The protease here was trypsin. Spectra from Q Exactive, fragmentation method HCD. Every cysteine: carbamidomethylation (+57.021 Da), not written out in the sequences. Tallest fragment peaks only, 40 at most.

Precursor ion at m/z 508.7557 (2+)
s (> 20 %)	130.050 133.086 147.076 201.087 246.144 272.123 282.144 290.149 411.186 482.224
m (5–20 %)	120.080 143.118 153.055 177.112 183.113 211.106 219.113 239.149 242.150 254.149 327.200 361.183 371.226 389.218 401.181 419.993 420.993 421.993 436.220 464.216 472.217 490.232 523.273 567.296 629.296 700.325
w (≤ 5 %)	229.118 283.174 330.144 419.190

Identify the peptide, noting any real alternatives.
[-17.0265]-QVAEAFAAVQ - secure

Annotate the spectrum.
* 147.08 = y1
* 246.14 = y2
* 211.11 = b2
* 282.14 = b3
* 411.19 = b4
* 482.22 = b5
* 629.30 = b6
* 700.33 = b7
* 130.05 = y1-NH3
* 229.12 = y2-NH3
* 464.22 = b5-H2O
* 183.11 = a2
* 254.15 = a3
* 201.09 = int AE
* 219.11 = int AF
* 242.15 = int AAV
* 272.12 = int AEA
* 290.15 = int AFA
* 361.18 = int AFAA
* 389.22 = int FAAV
* 419.19 = int AEAF
* 120.08 = immonium F

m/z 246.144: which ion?
The annotation at m/z 246.144 is y2, which stands for the last 2 residues (VQ), charge 1+.

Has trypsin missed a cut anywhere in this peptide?
Missed cleavages: none.

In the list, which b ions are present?
b2, b3, b4, b5, b6 and b7.

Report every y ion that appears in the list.
y1 and y2.